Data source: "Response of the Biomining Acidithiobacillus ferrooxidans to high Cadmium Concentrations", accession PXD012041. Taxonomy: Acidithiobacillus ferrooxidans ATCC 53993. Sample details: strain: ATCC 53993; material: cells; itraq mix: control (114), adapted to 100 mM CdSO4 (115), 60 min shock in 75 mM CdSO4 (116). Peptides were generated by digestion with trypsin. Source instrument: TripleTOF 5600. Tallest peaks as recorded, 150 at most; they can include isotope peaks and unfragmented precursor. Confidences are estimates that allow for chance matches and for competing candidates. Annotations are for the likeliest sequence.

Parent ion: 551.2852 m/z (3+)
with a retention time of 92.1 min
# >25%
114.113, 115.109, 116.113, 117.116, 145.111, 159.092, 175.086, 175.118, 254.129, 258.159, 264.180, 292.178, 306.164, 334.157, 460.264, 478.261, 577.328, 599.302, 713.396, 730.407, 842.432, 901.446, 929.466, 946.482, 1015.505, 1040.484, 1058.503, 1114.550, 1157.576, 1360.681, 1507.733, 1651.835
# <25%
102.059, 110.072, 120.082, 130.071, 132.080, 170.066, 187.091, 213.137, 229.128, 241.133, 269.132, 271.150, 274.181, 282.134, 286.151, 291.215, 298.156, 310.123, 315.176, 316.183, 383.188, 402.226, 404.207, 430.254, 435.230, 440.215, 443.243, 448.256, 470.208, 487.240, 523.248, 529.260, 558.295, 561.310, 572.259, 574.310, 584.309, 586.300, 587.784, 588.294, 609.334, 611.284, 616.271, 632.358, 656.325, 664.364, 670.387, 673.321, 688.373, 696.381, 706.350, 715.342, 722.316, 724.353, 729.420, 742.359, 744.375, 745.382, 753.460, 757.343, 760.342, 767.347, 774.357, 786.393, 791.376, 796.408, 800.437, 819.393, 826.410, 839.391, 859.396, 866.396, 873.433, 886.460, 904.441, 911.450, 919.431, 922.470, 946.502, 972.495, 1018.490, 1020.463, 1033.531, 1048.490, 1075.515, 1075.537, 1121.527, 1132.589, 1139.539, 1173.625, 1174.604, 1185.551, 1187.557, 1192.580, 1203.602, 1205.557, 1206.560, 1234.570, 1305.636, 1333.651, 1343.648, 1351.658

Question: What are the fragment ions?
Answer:
175.118: y_1
460.264: y_3
730.407: y_5
946.482: y_7
1075.537: y_8
1174.604: y_9
1360.681: y_10
292.178: b_1
478.261: b_2
577.328: b_3
1192.580: b_8
443.243: y_3-NH3
713.396: y_5-NH3
842.432: y_6-NH3
929.466: y_7-NH3
1058.503: y_8-NH3
529.260: y_8-H2O²⁺
1157.576: y_9-NH3
1343.648: y_10-NH3
904.441: b_6-H2O
1018.490: b_7-H2O
587.784: b_8-H2O²⁺
588.294: b_8-NH3²⁺
264.180: a_1
120.082: F immonium
159.092: W immonium
145.111: whole tag
114.113: reporter ion
115.109: reporter ion
116.113: reporter ion
117.116: reporter ion

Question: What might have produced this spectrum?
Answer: [+144.1021]-FWVESENRWVR
Match probability: 99%
Next best: none close

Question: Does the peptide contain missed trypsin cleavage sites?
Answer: The chain stayed uncut after R8, which makes 1.

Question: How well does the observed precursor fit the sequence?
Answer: Theoretical m/z = 551.2869, thus error = -3.1 ppm.

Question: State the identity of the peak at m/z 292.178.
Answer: m/z 292.178 is labelled b_1, which refers to the first residue (F), charge 1+.

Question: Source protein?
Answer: Large ribosomal subunit protein bL28 (rpmB, B5ENA7), residues 38 to 48.